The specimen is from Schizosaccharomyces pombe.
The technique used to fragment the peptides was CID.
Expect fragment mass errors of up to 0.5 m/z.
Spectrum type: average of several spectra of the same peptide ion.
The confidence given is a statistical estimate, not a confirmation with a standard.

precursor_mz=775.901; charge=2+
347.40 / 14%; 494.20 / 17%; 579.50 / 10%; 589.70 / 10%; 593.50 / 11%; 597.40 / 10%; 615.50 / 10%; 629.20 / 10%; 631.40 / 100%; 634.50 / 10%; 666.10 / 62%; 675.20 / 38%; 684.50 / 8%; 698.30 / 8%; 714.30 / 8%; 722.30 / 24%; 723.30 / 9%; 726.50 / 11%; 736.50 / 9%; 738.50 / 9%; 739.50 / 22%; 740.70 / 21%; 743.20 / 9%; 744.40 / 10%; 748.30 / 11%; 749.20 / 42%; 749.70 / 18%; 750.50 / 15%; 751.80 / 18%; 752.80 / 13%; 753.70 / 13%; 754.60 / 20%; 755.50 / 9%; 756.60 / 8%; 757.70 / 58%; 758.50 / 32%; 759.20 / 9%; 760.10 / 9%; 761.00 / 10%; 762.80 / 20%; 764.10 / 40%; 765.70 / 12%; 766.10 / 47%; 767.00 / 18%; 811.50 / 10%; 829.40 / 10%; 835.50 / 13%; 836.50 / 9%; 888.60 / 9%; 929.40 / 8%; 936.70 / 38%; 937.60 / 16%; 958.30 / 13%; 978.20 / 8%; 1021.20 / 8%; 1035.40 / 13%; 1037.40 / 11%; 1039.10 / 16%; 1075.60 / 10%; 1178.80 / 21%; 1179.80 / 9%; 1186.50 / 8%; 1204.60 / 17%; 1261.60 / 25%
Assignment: DSSPEVTLEVFSLK
Estimated confidence: confident, 99%
Molecular formula: C69H111N15O25 | Calculated monoisotopic mass: 1549.7876 Da | Bonds covered: 9 of 13 | Protein: Uncharacterized protein C1D4.02c (SPAC1D4.02c, Q10149) | Species: Schizosaccharomyces pombe
Peaks accounted for:
- y3, 347.40
- y4, 494.20
- y5, 593.50
- y6, 722.30
- y7, 835.50
- y8, 936.70
- y9, 1035.40
- y11, 1261.60
- y11^2, 631.40
- y12^2, 675.20
- b8, 829.40
- b9, 958.30
- b11, 1204.60
- b7-18, 698.30
- b8-18, 811.50
- b11-18, 1186.50
- y6 M+1, 723.30
- y7 M+1, 836.50
- y8 M+1, 937.60